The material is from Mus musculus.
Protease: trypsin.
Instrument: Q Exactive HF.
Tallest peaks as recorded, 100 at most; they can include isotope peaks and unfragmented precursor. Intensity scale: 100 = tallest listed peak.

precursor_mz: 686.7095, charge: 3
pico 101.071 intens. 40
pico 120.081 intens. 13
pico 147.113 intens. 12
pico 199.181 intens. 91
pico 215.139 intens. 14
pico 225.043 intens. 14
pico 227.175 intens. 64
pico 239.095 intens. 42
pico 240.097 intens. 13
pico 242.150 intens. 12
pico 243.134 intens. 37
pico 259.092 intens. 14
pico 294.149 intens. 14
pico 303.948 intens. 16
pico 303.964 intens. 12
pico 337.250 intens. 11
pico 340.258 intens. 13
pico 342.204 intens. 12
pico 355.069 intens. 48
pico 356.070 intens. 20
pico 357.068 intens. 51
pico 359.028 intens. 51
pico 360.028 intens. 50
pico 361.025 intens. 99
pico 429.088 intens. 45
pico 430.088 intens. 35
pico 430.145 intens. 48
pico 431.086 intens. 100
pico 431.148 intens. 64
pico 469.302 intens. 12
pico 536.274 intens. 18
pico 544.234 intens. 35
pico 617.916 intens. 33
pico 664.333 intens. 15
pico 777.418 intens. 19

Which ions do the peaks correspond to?
147.113 = y1 +K, 294.149 = y2 +M[+15.9949], 536.274 = y4 +LE, 664.333 = y5 +Q, 777.418 = y6 +L, 227.175 = b2 +LI, 340.258 = b3 +L, 469.302 = b4 +E, 199.181 = a2, 342.204 = int(LEV), 101.071 = Imm-Q

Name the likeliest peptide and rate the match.
LILEVSELQQQLQLEM[+15.9949]K
ID confidence: confident, 99%

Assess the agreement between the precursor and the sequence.
The deviation from the calculated m/z of 686.7099 is -0.6 ppm.